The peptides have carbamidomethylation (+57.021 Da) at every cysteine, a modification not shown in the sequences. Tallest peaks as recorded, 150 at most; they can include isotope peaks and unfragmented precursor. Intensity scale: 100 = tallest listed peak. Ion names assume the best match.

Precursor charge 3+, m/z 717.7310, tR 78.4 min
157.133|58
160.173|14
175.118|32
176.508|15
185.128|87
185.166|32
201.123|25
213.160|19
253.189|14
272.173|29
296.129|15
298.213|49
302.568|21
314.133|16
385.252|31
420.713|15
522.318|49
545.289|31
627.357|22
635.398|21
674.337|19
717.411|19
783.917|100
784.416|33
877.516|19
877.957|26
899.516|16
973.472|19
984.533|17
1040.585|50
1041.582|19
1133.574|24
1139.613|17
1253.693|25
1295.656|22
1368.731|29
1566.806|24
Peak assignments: 175.118 -> y1, 272.173 -> y2, 385.252 -> y3, 522.318 -> y4, 635.398 -> y5, 877.516 -> y7, 1040.585 -> y8, 1253.693 -> y11, 627.357 -> y11++, 1368.731 -> y12, 1566.806 -> y14, 783.917 -> y14++, 877.957 -> y16++, 185.128 -> b2, 298.213 -> b3, 157.133 -> a2, 185.166 -> internal LV-CO, 201.123 -> internal VT, 213.160 -> internal LV, 314.133 -> internal PTD, 784.416 -> y14++ M+1, 1041.582 -> y8 M+1
Rank 1: AILVTSPTDGGVYELIHLPR
Match confidence: 99%
Calculated monoisotopic mass: 2150.1736 Da
Mass error: -1.1 ppm
Explained intensity: 74%
Bonds covered: 13 of 19
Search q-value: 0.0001
From protein: Coatomer subunit alpha (ASPBRDRAFT_196184, A0A1L9UK38)
Location: 390-409
Taxon: Aspergillus brasiliensis
Precursor neutral mass: 2150.171 Da
Residues the ladder does not order: A1-I2, T5-S6, P7-T8, G10-V12, E14-L15

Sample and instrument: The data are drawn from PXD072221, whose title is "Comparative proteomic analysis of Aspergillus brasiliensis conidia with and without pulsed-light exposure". Species sampled: Aspergillus brasiliensis CBS 101740. Experimental condition: strain: CBS 101740; material: conidia; treatment: pulsed light; dose: 1.24 J/cm2. Protease: trypsin. Source instrument: Q Exactive HF.